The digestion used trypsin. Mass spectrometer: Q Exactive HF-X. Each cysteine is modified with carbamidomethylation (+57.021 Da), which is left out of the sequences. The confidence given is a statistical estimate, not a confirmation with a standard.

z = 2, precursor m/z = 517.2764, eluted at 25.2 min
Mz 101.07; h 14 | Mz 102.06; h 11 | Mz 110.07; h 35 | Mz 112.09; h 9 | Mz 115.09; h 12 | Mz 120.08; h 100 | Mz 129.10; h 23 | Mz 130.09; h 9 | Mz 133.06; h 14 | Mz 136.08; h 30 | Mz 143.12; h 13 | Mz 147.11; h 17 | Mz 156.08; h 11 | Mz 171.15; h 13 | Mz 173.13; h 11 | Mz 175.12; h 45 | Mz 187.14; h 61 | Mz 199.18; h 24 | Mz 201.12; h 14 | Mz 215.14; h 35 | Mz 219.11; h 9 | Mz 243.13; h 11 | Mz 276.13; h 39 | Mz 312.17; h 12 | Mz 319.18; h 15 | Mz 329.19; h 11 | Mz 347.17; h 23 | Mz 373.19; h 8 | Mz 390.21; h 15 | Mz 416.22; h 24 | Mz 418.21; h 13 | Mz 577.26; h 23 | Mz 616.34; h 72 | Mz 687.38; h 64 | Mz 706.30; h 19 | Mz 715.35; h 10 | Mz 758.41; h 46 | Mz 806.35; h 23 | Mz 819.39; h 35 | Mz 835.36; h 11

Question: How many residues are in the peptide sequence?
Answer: 11 amino acid residues.

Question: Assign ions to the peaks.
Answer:
175.12: y1
329.19: y3
416.22: y4
616.34: y6
687.38: y7
758.41: y8
276.13: b3
347.17: b4
418.21: b5
312.17: y3-17
101.07: a2
319.18: a4
390.21: a5
173.13: internal VT-28
201.12: internal VT
219.11: internal FA
112.09: imm R-17
120.08: imm F

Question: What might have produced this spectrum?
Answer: AGFAAVTSPGR
Match probability: 0.99

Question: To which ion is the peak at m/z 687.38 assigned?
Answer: m/z 687.38 is labelled y7, which refers to the last 7 residues (AVTSPGR), charge 1+.

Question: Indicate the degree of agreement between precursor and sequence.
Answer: Calculation gives m/z 517.2749, hence an error of +2.9 ppm.